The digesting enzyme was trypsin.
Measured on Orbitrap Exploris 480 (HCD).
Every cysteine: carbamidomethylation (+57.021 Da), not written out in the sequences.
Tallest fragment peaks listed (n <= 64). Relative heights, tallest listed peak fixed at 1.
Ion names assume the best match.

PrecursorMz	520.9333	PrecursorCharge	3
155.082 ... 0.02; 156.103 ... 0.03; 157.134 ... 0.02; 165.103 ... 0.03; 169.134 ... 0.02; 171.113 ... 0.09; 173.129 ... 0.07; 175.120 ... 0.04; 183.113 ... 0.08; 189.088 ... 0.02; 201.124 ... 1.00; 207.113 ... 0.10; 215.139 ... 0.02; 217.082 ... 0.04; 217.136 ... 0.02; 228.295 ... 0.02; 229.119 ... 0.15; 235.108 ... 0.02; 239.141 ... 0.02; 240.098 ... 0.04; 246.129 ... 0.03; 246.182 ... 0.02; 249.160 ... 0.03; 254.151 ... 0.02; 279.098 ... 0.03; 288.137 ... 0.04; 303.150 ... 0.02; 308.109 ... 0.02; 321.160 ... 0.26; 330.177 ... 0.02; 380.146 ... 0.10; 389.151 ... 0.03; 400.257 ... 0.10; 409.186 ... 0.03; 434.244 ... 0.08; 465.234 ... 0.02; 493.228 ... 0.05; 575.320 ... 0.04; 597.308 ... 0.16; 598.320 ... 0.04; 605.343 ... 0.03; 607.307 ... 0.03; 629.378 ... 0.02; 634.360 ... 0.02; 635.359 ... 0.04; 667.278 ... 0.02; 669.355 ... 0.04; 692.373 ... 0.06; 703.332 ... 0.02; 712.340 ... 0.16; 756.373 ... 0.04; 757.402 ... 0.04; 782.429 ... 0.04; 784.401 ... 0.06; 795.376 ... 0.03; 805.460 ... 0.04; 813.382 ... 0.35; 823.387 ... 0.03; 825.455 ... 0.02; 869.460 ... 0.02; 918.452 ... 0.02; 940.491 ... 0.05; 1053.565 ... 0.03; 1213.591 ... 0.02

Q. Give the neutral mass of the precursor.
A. It comes to 1559.778 Da, via (m/z − 1.00728) × 3.

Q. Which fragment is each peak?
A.
201.12: b2
183.11: b2-H2O
173.13: a2
940.49: y8
575.32: y5
607.31: y10^2
1053.57: y9
389.15: CLD internal
246.18: y2
825.46: y7
1213.59: y10
330.18: b3-H2O

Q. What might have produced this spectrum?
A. ISFCLDLHNQSVK
Est. probability: 99%

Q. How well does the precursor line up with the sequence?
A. Error +0.9 ppm vs. calculated m/z 520.9328.

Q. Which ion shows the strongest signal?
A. m/z 201.124 is b2: the first 2 residues (IS), charge 1+.

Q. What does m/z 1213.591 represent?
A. m/z 1213.591 is y10: the last 10 residues (CLDLHNQSVK), charge 1+.

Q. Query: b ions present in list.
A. b2.